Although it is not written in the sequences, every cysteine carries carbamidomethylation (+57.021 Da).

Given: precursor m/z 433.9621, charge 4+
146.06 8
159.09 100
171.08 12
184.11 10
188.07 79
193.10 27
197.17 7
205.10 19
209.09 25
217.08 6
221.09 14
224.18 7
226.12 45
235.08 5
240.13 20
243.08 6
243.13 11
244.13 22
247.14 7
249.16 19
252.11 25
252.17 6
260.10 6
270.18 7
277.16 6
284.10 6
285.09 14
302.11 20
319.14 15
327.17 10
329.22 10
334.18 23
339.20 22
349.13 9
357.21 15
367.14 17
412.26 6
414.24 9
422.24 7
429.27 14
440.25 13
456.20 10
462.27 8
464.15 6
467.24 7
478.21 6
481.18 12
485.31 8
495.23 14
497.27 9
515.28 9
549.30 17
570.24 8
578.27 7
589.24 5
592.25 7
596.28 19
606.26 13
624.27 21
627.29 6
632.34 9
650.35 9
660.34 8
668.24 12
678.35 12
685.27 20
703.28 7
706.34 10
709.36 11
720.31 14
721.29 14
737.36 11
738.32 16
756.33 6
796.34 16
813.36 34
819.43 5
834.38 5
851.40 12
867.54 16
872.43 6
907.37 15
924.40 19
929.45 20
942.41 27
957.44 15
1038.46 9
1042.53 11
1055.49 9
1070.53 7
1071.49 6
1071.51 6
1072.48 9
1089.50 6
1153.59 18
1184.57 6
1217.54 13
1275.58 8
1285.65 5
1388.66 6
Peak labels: 205.10 [y1 +W], 319.14 [y2 +N], 456.20 [y3 +H], 570.24 [y4 +N], 685.27 [y5 +D], 813.36 [y6 +K], 942.41 [y7 +E], 1055.49 [y8 +I], 1275.58 [y10 +GY], 1388.66 [y11 +L], 217.08 [b2 +TD], 515.28 [b5 +KLG], 678.35 [b6 +Y], 302.11 [y2-NH3], 668.24 [y5-NH3], 796.34 [y6-NH3], 924.40 [y7-H2O], 1038.46 [y8-NH3], 327.17 [b3-H2O], 440.25 [b4-H2O], 497.27 [b5-H2O], 660.34 [b6-H2O], 650.35 [a6], 334.18 [LGY internal], 357.21 [DKL internal], 367.14 [DNH internal], 414.24 [DKLG internal], 462.27 [KLGY internal], 481.18 [DNHN internal], 495.23 [KDNH internal], 159.09 [immonium W]
Peptide: TDKLGYIEKDNHNW (firm)
Mods: none
Chemical formula: C77H113N21O25
Explained intensity: 37%
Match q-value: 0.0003
Precursor neutral mass: 1731.819 Da
Order not fixed by the main ion series: T1-D2

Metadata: Species sampled: Caenorhabditis elegans. Conditions of this sample: strain: syp-4::ha(ie29); gfp::cosa-1(meIs8); genotype: HA-tagged SYP-4, GFP-tagged COSA-1; material: meiotic nuclei from germline; time: young adult (48 hours after L1); medium: peptone-enriched nematode growth medium with E. coli OP50; treatment: bait: anti-HA antibody (SYP-4::HA); extract: anti-HA immunoprecipitation, in-gel digestion. Protease for the digest: chymotrypsin.